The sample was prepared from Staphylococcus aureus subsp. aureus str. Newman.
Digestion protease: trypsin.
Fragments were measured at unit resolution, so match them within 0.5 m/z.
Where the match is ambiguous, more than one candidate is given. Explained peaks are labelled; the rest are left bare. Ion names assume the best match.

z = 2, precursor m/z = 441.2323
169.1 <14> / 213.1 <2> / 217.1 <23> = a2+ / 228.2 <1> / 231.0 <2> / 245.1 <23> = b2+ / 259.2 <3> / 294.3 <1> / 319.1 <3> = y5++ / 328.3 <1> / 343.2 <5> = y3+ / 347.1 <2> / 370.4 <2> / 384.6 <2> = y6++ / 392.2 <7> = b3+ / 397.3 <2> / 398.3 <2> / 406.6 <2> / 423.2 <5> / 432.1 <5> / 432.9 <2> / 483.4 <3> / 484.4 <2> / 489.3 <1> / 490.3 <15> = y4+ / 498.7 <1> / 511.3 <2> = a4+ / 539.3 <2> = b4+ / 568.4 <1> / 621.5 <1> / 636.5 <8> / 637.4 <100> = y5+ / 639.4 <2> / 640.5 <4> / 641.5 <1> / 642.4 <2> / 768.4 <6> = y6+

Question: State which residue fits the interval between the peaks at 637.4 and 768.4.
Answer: The separation is 131.0, consistent with methionine (M) at residue mass 131.0.

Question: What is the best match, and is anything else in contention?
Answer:
* IMFFGTR(+10.01): 0.98

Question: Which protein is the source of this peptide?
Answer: D-lactate dehydrogenase (ldhD, P72357), residues 4 to 10 (other genes whose proteins hold it: 5).

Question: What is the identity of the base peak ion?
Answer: m/z 637.4 corresponds to y5+, i.e. the last 5 residues (FFGTR), charge 1+.

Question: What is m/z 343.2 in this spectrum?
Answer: m/z 343.2 is y3+: the last 3 residues (GTR), charge 1+.